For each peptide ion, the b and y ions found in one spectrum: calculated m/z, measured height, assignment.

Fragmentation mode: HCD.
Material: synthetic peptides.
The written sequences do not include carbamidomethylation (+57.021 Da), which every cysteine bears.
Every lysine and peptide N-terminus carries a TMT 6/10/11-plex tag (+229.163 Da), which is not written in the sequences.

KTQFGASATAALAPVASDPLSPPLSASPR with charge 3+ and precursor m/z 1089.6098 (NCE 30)
175.119 2 y1
272.172 1 y2
359.204 2 y3
412.735 6 y8^2+
517.273 3 y5
546.334 2 b6^2+
561.319 2 y11^2+
587.428 1 b1
589.850 4 b7^2+
625.369 7 b8^2+
675.893 19 b9^2+
711.411 36 b10^2+
727.410 2 y7
746.930 100 b11^2+
795.928 13 y16^2+
803.472 76 b12^2+
816.534 1 b3
824.462 28 y8
831.446 3 y17^2+
838.990 80 b13^2+
887.517 2 b14^2+
911.495 8 y9
937.051 5 b15^2+
963.603 2 b4
972.570 3 b16^2+
1016.086 1 b17^2+
1024.579 2 y10
1073.599 12 b18^2+
1091.661 2 b6
1121.631 57 y11
1178.693 2 b7
1222.183 2 b21^2+
1236.658 8 y12
1249.730 2 b8
1323.690 13 y13
1350.778 2 b9
1394.727 9 y14
1421.815 3 b10
1492.852 4 b11
1493.796 3 y15
1590.849 36 y16
1605.937 5 b12
1661.886 8 y17
1676.974 11 b13
1774.970 2 y18

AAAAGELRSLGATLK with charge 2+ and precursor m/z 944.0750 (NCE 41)
301.207 55 b1
372.244 54 b2
376.276 100 y1
443.282 51 b3
485.288 4 b8^2+
489.360 25 y2
514.319 29 b4
571.340 19 b5
590.407 16 y3
594.387 30 y9^2+
661.445 7 y4
699.899 5 b13^2+
700.383 41 b6
718.466 23 y5
722.938 4 y12^2+
756.441 7 b14^2+
793.975 5 y14^2+
813.467 17 b7
831.550 11 y6
918.582 18 y7
969.568 11 b8
1187.767 10 y9
1398.790 6 b13

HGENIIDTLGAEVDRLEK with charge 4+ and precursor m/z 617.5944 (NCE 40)
184.118 4 b1^2+
212.629 3 b2^2+
277.150 19 b3^2+
334.172 84 b4^2+
367.229 14 b1
376.276 19 y1
387.755 33 y4^2+
390.714 22 b5^2+
424.251 7 b2
445.269 2 y5^2+
447.256 1 b6^2+
494.803 10 y6^2+
504.769 6 b7^2+
505.318 9 y2
553.293 25 b3
555.293 3 b8^2+
559.324 6 y7^2+
594.843 8 y8^2+
618.402 22 y3
623.354 87 y9^2+
640.346 2 b10^2+
667.336 100 b4
679.896 23 y10^2+
730.420 34 y11^2+
774.503 2 y4
780.420 38 b5
787.933 47 y12^2+
844.475 16 y13^2+
893.504 5 b6
988.599 1 y6
1008.531 5 b7
1117.641 1 y7
1245.700 3 y9

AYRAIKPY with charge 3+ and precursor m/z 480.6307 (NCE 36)
182.081 2 y1
279.134 100 y2
301.207 11 b1
310.690 32 b3^2+
346.208 6 b4^2+
402.750 6 b5^2+
464.271 13 b2
488.811 8 y6^2+
570.342 6 y7^2+
581.379 5 b6^2+
620.372 3 b3
636.392 19 y3
691.409 3 b4
749.476 6 y4
804.493 10 b5
820.513 8 y5

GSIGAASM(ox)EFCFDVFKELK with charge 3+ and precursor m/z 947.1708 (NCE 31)
287.192 5 b1
374.224 12 b2
376.276 32 y1
487.308 22 b3
488.334 11 y4^2+
489.360 26 y2
544.329 10 b4
561.868 15 y5^2+
611.402 100 y6^2+
615.366 17 b5
618.402 17 y3
668.916 11 y7^2+
686.403 20 b6
742.450 10 y8^2+
773.435 11 b7
822.465 10 y9^2+
895.999 15 y10^2+
960.521 7 y11^2+
975.660 15 y4
1034.038 3 y12^2+
1049.513 13 b9
1077.554 7 y13^2+
1111.555 7 b16^2+
1113.073 8 y14^2+
1122.729 22 y5
1148.592 4 y15^2+
1176.076 14 b17^2+
1177.102 22 y16^2+
1196.582 7 b10
1221.797 8 y6
1232.618 11 b18^2+
1233.644 13 y17^2+
1336.824 10 y7
1356.613 4 b11
1483.892 5 y8
1618.708 10 b13
1643.923 3 y9

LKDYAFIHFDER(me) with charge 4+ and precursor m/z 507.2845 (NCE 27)
189.135 6 y1
290.640 1 y4^2+
318.177 38 y2
359.169 49 y5^2+
408.273 16 b3^2+
415.711 5 y6^2+
433.204 16 y3
482.955 28 b8^3+
525.323 39 b5^2+
531.978 5 b9^3+
570.320 41 b10^3+
580.273 57 y4
598.858 100 b6^2+
606.296 3 y9^2+
613.334 8 b11^3+
655.400 87 b7^2+
717.331 28 y5
723.929 2 b8^2+
830.416 2 y6

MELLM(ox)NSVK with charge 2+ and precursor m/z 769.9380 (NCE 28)
361.211 58 b1
376.276 100 y1
475.344 17 y2
490.253 75 b2
562.376 20 y3
603.337 61 b3
676.419 39 y4
716.421 79 b4
823.455 32 y5
863.457 21 b5
936.539 20 y6
977.500 12 b6
1049.623 14 y7
1064.532 14 b7
1163.600 23 b8
1178.665 22 y8

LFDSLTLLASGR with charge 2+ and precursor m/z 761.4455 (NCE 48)
175.119 58 y1
232.140 17 y2
319.172 15 y3
343.254 71 b1
390.210 21 y4
490.323 21 b2
503.294 16 y5
605.350 100 b3
616.378 12 y6
692.382 76 b4
717.425 8 y7
805.466 40 b5
830.509 6 y8
906.513 35 b6
917.541 37 y9
1019.597 8 b7
1179.637 10 y11

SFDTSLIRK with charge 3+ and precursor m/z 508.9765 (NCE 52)
317.202 60 b1
323.234 2 y3^2+
376.276 65 y1
464.271 35 b2
473.816 5 y6^2+
579.298 100 b3
680.345 22 b4
767.377 18 b5

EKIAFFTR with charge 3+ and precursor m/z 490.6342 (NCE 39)
175.119 80 y1
276.167 7 y2
358.739 24 b2^2+
359.213 11 b1
415.281 24 b3^2+
423.235 7 y3
450.800 90 b4^2+
524.334 100 b5^2+
556.345 18 y7^2+
570.303 10 y4
597.868 36 b6^2+
641.341 15 y5
648.392 22 b7^2+
754.425 8 y6
900.592 1 b4
1047.660 2 b5

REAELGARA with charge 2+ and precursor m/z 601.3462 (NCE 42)
358.200 51 b4^2+
386.271 74 b1
443.253 39 b6^2+
478.772 44 b7^2+
487.299 100 y5
556.822 67 b8^2+
616.341 32 y6
687.378 95 y7
715.394 71 b4
816.421 44 y8
885.499 61 b6
956.536 48 b7

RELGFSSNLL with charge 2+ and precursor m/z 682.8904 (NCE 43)
132.102 14 y1
245.186 15 y2
386.271 24 b1
416.748 18 b5^2+
446.261 43 y4
460.264 47 b6^2+
503.780 46 b7^2+
515.314 12 b2
560.801 100 b8^2+
628.398 6 b3
685.419 15 b4
832.488 12 b5
919.520 10 b6
1006.552 13 b7
1120.595 44 b8